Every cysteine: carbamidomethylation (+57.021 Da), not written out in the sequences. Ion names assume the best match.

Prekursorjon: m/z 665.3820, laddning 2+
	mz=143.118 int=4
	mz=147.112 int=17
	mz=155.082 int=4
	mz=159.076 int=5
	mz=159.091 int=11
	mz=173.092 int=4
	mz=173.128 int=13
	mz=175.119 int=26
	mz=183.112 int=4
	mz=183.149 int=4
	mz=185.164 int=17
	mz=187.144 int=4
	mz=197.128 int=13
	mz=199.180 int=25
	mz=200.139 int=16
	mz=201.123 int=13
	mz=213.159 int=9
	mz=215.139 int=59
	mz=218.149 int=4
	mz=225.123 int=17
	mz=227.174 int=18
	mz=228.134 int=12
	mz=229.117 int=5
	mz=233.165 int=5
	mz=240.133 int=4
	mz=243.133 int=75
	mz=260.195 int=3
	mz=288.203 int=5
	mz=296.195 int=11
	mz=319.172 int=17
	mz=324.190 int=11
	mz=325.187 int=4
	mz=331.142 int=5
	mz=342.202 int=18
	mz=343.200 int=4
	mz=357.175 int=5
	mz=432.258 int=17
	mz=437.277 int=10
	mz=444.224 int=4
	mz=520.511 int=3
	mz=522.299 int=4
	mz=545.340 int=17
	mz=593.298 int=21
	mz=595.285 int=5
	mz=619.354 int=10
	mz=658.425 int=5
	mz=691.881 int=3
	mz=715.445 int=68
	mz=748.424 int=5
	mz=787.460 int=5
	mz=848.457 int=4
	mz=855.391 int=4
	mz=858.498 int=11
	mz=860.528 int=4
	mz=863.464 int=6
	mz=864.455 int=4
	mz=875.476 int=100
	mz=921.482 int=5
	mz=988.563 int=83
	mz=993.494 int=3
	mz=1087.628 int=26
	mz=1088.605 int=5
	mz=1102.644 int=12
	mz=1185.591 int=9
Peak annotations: y1 at 175.119; y3 at 319.172; y4 at 432.258; y5 at 545.340; y6 at 658.425; y7 at 715.445; y8 at 875.476; y9 at 988.563; y10 at 1087.628; b2 at 243.133; b3 at 342.202; b2-H2O at 225.123; b3-H2O at 324.190; b4-H2O at 437.277; a2 at 215.139; internal LV-CO at 185.164; internal LL-CO at 199.180; internal LV at 213.159; internal LL at 227.174; internal LCG at 331.142; internal LCGL at 444.224
Interpretation: ELVLCGLLLGSR (prob. 99%)
Modified residues: only the fixed ones
Formula: C58H104N16O17S
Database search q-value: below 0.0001
Protein: phosphoglycerate dehydrogenase (PHATRDRAFT_45592, B7FY72)
Residues the ladder does not order: E1-L2, G10-S11

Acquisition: Sample species: Phaeodactylum tricornutum. Experimental condition: material: cells. The proteins were cleaved with trypsin. Instrument: Q Exactive Plus.